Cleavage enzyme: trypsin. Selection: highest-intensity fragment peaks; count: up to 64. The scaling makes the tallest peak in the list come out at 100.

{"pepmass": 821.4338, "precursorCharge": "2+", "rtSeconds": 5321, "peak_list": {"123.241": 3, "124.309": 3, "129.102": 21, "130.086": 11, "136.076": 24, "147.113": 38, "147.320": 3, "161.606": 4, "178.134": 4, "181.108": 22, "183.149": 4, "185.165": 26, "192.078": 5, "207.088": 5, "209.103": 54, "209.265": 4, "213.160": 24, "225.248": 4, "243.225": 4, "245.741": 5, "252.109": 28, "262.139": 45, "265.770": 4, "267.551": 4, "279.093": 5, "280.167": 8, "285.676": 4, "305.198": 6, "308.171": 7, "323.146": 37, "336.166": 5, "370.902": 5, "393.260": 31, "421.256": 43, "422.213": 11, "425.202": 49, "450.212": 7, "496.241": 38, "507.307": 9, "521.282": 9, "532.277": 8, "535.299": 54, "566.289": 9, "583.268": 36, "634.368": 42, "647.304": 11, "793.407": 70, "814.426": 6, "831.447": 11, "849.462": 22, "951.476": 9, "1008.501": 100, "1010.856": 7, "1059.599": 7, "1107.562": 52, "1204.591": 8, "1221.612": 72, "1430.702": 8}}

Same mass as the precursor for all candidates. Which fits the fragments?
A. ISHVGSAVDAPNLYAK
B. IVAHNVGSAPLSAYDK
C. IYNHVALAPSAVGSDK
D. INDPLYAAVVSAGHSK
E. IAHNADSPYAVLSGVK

IVAHNVGSAPLSAYDK, listed as B.

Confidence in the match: high, 99%
Assignments: y1-H2O 129.102 | y1-NH3 130.086 | immonium Y 136.076 | y1 147.113 | int. AH-CO 181.108 | a2 185.165 | int. AH 209.103 | b2 213.160 | int. HN 252.109 | y2 262.139 | int. VAH 308.171 | int. AHN 323.146 | a4 393.260 | b4 421.256 | int. VAHN 422.213 | y3 425.202 | y4 496.241 | a5 507.307 | int. PLSAY 532.277 | b5 535.299 | y5 583.268 | b6 634.368 | int. PLSAYD 647.304 | y7 793.407 | b9-H2O 831.447 | b9 849.462 | y9 951.476 | y10 1008.501 | b11 1059.599 | y11 1107.562 | y12-NH3 1204.591 | y12 1221.612